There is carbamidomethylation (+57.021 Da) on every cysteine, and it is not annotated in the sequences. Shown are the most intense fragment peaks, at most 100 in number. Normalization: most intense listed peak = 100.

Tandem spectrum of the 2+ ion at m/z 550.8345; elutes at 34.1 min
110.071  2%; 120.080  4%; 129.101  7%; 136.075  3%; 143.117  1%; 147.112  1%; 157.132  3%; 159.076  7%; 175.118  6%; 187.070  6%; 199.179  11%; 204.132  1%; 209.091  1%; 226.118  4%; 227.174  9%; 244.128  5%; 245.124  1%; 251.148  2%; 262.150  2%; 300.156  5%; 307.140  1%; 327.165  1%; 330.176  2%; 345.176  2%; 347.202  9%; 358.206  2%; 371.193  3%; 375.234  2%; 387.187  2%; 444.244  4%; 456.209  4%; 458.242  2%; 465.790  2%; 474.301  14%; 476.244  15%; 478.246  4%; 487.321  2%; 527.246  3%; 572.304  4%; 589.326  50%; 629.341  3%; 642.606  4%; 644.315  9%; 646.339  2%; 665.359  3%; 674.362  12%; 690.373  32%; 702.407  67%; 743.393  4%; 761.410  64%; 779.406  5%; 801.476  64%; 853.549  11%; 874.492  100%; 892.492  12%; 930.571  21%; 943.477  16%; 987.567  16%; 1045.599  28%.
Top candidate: ILIATDVLSR
Probability correct: 99%
Alternatives: -
Formula: C49H89N13O15
Calculated mass: 1099.6601 Da
Mass error: -5.1 ppm
Share of listed intensity explained: 45%
Bonds covered: 8 of 9
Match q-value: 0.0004
Measured neutral mass: 1099.654 Da
Labelled peaks:
874.49 → y(8)
761.41 → y(7)
589.33 → y(5)
690.37 → y(6)
474.30 → y(4)
199.18 → a(2)
227.17 → b(2)
175.12 → y(1)
572.30 → y(5)-NH3
743.39 → y(7)-H2O
375.23 → y(3)
387.19 → ATDV internal
262.15 → y(2)
358.21 → y(3)-NH3
245.12 → y(2)-NH3

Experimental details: The sample was sourced from Polytomella sp. SAG 198.80. Recorded for this sample: strain: SAG 198.80; material: cells; medium: HAP medium with acetate (1 gC/L); time: exponential growth phase. Enzyme used for proteolysis: trypsin. Note that the instrument was Q Exactive HF.